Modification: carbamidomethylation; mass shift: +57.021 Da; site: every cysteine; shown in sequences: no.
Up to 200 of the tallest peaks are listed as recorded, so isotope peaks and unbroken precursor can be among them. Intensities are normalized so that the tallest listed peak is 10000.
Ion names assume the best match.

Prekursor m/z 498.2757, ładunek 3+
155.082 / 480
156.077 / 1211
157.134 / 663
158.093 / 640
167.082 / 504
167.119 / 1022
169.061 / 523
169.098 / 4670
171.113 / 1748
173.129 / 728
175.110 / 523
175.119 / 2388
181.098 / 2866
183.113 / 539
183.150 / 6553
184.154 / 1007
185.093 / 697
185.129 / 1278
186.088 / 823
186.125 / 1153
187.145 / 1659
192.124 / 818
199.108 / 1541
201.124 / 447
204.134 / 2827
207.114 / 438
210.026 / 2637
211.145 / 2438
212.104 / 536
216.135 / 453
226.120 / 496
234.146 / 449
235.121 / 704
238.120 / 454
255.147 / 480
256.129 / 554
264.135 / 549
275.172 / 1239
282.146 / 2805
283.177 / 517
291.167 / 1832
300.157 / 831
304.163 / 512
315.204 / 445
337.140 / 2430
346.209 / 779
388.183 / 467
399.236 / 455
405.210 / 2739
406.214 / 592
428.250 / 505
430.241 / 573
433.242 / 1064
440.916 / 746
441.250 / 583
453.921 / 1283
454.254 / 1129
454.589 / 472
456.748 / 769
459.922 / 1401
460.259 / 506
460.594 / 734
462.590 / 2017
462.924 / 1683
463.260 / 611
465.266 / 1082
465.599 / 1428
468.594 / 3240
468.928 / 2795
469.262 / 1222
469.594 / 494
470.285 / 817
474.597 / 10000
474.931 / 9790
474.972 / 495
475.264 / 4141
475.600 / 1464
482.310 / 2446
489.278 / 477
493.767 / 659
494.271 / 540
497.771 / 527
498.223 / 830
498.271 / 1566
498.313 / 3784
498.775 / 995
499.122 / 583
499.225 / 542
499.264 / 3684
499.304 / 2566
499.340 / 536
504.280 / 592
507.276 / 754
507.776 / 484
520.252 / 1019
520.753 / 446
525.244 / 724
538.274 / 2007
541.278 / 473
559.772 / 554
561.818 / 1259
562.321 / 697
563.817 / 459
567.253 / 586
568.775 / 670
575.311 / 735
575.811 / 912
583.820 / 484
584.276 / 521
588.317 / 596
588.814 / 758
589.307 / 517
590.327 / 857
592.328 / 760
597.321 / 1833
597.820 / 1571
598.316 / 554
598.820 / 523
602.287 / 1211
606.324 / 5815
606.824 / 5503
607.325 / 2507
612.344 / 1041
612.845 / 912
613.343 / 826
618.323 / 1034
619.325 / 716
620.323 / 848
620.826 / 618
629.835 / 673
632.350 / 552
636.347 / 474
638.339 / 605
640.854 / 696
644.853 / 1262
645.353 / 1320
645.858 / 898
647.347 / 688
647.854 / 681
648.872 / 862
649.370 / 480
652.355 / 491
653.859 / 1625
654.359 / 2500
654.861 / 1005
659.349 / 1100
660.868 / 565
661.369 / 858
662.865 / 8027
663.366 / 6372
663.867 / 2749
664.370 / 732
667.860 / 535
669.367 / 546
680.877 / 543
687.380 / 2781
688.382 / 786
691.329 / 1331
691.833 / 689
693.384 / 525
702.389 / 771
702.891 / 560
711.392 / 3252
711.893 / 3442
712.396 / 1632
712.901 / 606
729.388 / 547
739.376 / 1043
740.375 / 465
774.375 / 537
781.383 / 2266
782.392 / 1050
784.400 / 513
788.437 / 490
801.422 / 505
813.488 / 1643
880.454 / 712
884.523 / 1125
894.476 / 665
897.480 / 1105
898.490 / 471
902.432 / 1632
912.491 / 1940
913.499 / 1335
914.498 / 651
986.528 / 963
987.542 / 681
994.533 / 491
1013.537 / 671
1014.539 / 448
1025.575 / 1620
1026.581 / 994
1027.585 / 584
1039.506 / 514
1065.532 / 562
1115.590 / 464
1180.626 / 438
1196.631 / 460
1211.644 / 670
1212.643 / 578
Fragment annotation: 204.13: y2 | 291.17: y3 | 405.21: y4 | 590.33: y6 | 687.38: y7 | 986.53: y10 | 493.77: y10(2+) | 1211.64: y12 | 606.32: y12(2+) | 662.87: y13(2+) | 711.39: y14(2+) | 474.60: y14(3+) | 169.10: b2 | 645.35: b13(2+) | 186.13: y2-H2O | 388.18: y4-NH3 | 669.37: y7-H2O | 597.32: y12-H2O(2+) | 653.86: y13-H2O(2+) | 654.36: y13-NH3(2+) | 702.39: y14-H2O(2+) | 489.28: b5-H2O | 636.35: b13-H2O(2+) | 238.12: internal TPG-H2O | 256.13: internal TPG | 282.15: internal PTT-H2O | 283.18: internal PGK | 300.16: internal PTT | 428.25: internal KPTT | 406.21: y4+i | 474.93: y14(3+)+i | 475.26: y14(3+)+2i | 475.60: y14(3+)+3i | 494.27: y10(2+)+i | 597.82: y12-H2O(2+)+i | 598.32: y12-H2O(2+)+2i | 598.82: y12-H2O(2+)+3i | 606.82: y12(2+)+i | 607.33: y12(2+)+2i | 645.86: b13(2+)+i | 654.86: y13-NH3(2+)+i | 663.37: y13(2+)+i | 663.87: y13(2+)+2i | 664.37: y13(2+)+3i | 688.38: y7+i | 702.89: y14-H2O(2+)+i | 711.89: y14(2+)+i | 712.40: y14(2+)+2i | 712.90: y14(2+)+3i | 1212.64: y12+i
Top candidate: APLD[-18.0106]KPTTPGKNSGK
Est. probability: 0.85
Next best: other (0.15)
Calculated mass: 1491.8045 Da; Precursor error: +0.5 ppm; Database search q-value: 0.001; Protein: Uncharacterized protein (CHLRE_01g042200v5, A8HMM7); Residues: 84-98; Organism: Chlamydomonas reinhardtii; Residues whose order the peaks leave open: D4-K5, P6-T8, G10-K11, G14-K15

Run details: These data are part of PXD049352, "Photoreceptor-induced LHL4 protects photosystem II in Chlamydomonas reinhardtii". The specimen is from Chlamydomonas reinhardtii. Peptides were produced with trypsin as the protease. Acquired on Orbitrap Exploris 480.